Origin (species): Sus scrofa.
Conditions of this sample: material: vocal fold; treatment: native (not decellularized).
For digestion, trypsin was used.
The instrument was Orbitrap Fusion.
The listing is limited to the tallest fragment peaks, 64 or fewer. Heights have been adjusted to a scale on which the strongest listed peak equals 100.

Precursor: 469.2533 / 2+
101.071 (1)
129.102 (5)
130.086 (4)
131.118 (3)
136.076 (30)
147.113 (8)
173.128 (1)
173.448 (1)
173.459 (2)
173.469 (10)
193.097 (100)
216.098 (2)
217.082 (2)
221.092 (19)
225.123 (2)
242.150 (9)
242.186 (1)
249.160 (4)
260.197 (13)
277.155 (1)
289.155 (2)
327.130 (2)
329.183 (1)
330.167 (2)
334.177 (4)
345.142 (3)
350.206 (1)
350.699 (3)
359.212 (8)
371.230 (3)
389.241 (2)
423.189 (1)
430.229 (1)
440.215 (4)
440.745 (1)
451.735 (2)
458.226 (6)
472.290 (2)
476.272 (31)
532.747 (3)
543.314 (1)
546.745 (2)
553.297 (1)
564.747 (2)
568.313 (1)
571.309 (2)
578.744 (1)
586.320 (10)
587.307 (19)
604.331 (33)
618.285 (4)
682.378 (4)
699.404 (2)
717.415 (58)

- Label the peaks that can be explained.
  a2 = 193.10 | y6 = 717.42 | y5 = 604.33 | y4 = 476.27 | Y immonium = 136.08 | y5-NH3 = 587.31 | b2 = 221.09 | y2 = 260.20 | y5-H2O = 586.32 | LQ internal = 242.15 | y1 = 147.11 | y6^2+ = 359.21 | LQSE internal = 458.23 | y1-H2O = 129.10 | b3 = 334.18 | YL-CO internal = 249.16 | y1-NH3 = 130.09 | QSE internal = 345.14 | y6-NH3^2+ = 350.70 | y3-H2O = 371.23 | y3 = 389.24 | SEL internal = 330.17 | SE internal = 217.08 | QSE-H2O internal = 327.13 | y6-H2O = 699.40 | QS internal = 216.10 | LQS internal = 329.18 | Q immonium = 101.07 | y2-H2O = 242.19 | y6-H2O^2+ = 350.21 | y7^2+ = 440.75 | YL internal = 277.16

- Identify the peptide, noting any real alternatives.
  GYLQSELK
Probability correct: 99%

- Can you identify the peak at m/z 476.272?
  m/z 476.272 corresponds to y4, i.e. the last 4 residues (SELK), charge 1+.

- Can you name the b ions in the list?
  b2 and b3.